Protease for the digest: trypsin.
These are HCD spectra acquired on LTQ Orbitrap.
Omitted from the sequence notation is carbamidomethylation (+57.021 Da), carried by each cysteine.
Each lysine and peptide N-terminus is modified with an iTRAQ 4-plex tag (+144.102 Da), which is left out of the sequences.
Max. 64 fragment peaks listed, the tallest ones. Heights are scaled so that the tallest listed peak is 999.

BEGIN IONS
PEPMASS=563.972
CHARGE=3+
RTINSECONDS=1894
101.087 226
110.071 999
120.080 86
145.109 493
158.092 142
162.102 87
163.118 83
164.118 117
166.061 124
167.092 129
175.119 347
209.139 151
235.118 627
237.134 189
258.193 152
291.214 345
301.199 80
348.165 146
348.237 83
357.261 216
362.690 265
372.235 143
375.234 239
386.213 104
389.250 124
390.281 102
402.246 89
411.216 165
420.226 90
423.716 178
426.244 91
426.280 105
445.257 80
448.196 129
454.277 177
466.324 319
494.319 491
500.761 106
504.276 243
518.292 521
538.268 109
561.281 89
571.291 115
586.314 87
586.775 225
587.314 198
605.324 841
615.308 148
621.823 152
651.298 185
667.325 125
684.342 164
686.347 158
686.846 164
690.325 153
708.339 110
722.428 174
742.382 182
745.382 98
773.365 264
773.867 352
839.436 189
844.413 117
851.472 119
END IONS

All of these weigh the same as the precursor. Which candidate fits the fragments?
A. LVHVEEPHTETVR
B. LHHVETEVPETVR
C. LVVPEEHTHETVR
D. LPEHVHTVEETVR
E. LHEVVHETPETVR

Selected: A, LVHVEEPHTETVR.

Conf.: firm, 99%
Matched peaks:
Imm-H	110.071
cleaved tag	145.109
y1-NH3	158.092
y1	175.119
internal VH-CO	209.139
internal PH	235.118
internal VH	237.134
b1	258.193
b2	357.261
y6-H2O^2	362.690
y3	375.234
y7-H2O^2	411.216
y7^2	420.226
b6^2	426.244
a3	466.324
b3	494.319
y4	504.276
y5-H2O	587.314
y5	605.324
y11^2	667.325
b5	722.428
y6	742.382
y7	839.436
b6	851.472